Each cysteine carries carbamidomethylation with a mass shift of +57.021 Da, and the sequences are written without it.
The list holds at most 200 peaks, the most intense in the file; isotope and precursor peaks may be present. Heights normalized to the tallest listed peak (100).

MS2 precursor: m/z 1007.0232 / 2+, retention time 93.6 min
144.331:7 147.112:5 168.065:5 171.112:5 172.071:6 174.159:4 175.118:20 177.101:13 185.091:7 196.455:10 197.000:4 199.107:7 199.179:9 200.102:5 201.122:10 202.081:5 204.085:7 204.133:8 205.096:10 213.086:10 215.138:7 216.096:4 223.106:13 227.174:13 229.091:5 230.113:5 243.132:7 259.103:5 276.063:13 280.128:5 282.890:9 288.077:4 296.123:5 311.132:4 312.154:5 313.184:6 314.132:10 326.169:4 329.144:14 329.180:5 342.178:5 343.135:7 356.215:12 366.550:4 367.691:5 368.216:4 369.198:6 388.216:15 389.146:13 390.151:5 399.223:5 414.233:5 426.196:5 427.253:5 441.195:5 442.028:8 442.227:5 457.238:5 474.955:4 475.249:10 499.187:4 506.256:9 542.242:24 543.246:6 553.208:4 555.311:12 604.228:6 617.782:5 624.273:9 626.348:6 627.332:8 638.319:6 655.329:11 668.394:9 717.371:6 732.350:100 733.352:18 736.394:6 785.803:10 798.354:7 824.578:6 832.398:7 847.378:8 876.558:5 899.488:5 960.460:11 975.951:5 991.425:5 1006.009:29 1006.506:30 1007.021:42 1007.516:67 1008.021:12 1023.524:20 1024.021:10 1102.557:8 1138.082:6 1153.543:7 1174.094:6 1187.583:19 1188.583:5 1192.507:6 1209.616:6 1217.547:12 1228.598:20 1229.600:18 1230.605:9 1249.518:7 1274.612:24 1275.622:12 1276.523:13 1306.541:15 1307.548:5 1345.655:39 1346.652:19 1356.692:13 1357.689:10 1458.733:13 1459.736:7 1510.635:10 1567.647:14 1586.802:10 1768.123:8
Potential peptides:
1. LLEAQIASGGIIDPEHGHR, 0.90
Monoisotopic mass: 2012.0439 Da; Precursor mass error: -6.0 ppm; Matched intensity: 43%; Cleavages seen: 13 of 18; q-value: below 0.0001; Source protein: Desmoplakin b (LOC115591463, A0A671W225); Position in protein: 4041-4059; Taxon: Sparus aurata; Neutral mass: 2012.032 Da
Annotation: 732.35 y6; 1007.52 parent++ isotope; 1007.02 parent++; 1345.66 y13; 1274.61 y12; 175.12 y1; 1187.58 y11; 1346.65 y13 isotope; 733.35 y6 isotope; 329.14 int(EAQ); 227.17 b2; 1458.73 y14; 1275.62 y12 isotope; 356.22 b3; 1008.02 parent++ 2nd isotope; 555.31 b5; 960.46 y8; 1586.80 y15; 199.18 a2; 668.39 b6; 506.26 y4; 847.38 y7; 1459.74 y14 isotope; 313.18 int(AQI); 369.20 y3; 1188.58 y11 isotope; 427.25 b4; 442.23 int(LEAQ); 399.22 int(GIID); 329.18 int(IASG); 202.08 int(SGG); 311.13 int(EAQ-H2O); 326.17 int(IDP); 216.10 int(ASG)

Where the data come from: The material is from Sparus aurata. Experimental condition: material: skin mucus; treatment: hypoxia. Digestion: trypsin. The mass spectrometer was Q Exactive.